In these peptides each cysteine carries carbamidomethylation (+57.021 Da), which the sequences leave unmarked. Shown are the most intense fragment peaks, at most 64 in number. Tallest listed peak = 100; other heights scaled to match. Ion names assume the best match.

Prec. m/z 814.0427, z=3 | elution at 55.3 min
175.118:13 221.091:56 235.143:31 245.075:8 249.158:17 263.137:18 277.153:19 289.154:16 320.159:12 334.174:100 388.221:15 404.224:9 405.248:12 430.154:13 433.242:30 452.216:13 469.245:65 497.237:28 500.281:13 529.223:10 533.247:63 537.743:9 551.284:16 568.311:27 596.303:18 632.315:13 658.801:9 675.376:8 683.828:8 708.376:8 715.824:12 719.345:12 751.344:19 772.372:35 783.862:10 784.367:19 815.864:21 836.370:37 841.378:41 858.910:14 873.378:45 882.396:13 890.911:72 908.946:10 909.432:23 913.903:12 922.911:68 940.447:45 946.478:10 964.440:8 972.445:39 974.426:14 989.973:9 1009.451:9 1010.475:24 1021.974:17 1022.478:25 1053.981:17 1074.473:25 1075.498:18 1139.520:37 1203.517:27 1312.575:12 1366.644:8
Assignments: 175.118 y1; 533.247 y4; 632.315 y5; 836.370 y7; 1074.473 y9; 537.743 y9++; 1203.517 y10; 658.801 y11++; 715.824 y12++; 751.344 y13++; 815.864 y14++; 873.378 y15++; 922.911 y16++; 972.445 y17++; 1053.981 y18++; 221.091 b2; 334.174 b3; 497.237 b4; 596.303 b5; 1010.475 b9; 1366.644 b12; 772.372 y7-CH4SO; 909.432 y8-CH4SO; 529.223 y9-NH3++; 1139.520 y10-CH4SO; 683.828 y12-CH4SO++; 719.345 y13-CH4SO++; 783.862 y14-CH4SO++; 841.378 y15-CH4SO++; 890.911 y16-CH4SO++; 913.903 y16-H2O++; 940.447 y17-CH4SO++; 1021.974 y18-CH4SO++; 469.245 a4; 568.311 a5; 235.143 internal YV-CO; 245.075 internal DE; 249.158 internal LY-CO; 263.137 internal YV; 277.153 internal LY; 430.154 internal DEAN; 433.242 internal GLYV; 1022.478 y18-CH4SO++ isotope
Proposed peptide: YGLYVVDEANIETHGM[+15.9949]VPM[+15.9949]NR (high)
PTMs: oxidation on M16 and oxidation on M19; Precursor error: -5.6 ppm; Share of listed intensity explained: 83%; Backbone bonds with an ion: 15 of 20; Taxon: Escherichia coli; Order taken from the database: Y1-G2, T13-H14, G15-M16, P18-N20

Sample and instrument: Organism of origin: Mus musculus. Sample details: material: neutrophils; treatment: fMLP; bait GST-Rac1-G15A; extract: GST-Rac1-G15A pull-down, high-pH reversed-phase fractions. The enzyme used for digestion was trypsin. Mass spectrometer: Orbitrap Fusion Lumos. Fragmentation method: HCD.